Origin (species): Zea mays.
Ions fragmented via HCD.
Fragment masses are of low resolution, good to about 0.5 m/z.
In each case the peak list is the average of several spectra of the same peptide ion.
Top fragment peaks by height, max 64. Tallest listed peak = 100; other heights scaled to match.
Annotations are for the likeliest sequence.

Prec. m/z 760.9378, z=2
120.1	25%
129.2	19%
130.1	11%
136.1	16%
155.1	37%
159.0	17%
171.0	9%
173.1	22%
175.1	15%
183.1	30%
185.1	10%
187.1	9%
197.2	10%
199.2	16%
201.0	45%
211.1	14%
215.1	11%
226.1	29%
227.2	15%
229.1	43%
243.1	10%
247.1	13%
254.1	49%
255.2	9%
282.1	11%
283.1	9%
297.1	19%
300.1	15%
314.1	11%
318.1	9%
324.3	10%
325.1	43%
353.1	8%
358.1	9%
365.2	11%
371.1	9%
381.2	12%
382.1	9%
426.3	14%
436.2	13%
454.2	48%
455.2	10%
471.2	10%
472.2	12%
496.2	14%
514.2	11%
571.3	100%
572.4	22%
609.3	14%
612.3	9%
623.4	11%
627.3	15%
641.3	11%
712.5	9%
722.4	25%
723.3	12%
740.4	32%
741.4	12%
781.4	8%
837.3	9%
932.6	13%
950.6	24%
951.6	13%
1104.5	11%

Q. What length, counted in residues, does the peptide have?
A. 16 residues.

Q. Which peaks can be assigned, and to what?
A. 247.1 y2 | 318.1 y3 | 571.3 y6 | 781.4 y8 | 641.3 b7 | 740.4 b8 | 837.3 b9 | 950.6 b10 | 381.2 b4-H2O | 623.4 b7-H2O | 722.4 b8-H2O | 932.6 b10-H2O | 199.2 a2 | 300.1 a3 or y3-H2O | 1104.5 b12 or y12-H2O | 572.4 y6 isotope | 723.3 b8-H2O isotope | 741.4 b8 isotope | 951.6 b10 isotope

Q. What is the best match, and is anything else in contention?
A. ILTAGQGVPIPGVAEV (confidence 0.98)

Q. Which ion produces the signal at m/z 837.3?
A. Ion: b9. m/z: 837.3. Corresponds to the first 9 residues (ILTAGQGVP), charge 1+.

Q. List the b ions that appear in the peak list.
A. b7, b8, b9 and b10.

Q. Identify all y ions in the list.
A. y2, y3, y6 and y8.

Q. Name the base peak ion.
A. At m/z 571.3 the ion is y6, which denotes the last 6 residues (PGVAEV), charge 1+.